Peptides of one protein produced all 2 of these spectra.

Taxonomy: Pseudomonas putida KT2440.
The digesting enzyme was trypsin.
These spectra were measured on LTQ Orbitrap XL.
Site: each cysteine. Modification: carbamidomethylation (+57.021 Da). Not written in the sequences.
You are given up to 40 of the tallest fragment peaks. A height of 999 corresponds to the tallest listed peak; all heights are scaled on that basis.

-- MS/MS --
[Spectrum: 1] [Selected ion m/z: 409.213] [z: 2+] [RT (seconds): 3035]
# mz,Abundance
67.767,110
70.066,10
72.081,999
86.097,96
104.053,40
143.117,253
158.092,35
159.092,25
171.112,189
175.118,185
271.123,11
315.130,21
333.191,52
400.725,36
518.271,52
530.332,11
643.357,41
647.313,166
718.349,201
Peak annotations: y2 +WK (333.191), y4 +AN (518.271), y5 +E (647.313), y6 +A (718.349), b2 +VA (171.112), a2 (143.117), EAN internal (315.130), imm(V) (72.081), imm(W) (159.092)
What it could be:
  VAEANWK (confidence 98%)

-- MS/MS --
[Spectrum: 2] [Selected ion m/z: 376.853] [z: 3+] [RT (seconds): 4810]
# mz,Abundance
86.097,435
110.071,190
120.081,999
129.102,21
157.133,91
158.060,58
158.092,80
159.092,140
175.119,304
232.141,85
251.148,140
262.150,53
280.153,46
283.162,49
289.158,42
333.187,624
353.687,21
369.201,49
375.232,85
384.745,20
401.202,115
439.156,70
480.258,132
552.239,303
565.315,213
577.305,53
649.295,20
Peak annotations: y1 +R (175.119), y2 +G (232.141), y3 +T (333.187), y4 +F (480.258), y5 +P (577.305), y5(2+) (289.158), b2 +IH (251.148), b5 +ADD (552.239), b6 +P (649.295), y1-17 (158.092), y5-18(2+) (280.153), HADD internal (439.156), imm(L/I) (86.097), imm(H) (110.071), imm(F) (120.081)
What it could be:
  IHADDPFTGR (confidence 99%)

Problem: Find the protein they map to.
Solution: Uncharacterized protein (PP_3699, Q88GM2).

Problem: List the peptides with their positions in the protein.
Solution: IHADDPFTGR (127-136), VAEANWK (201-207).

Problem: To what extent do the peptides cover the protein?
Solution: 17 of 568 residues, which is 3%.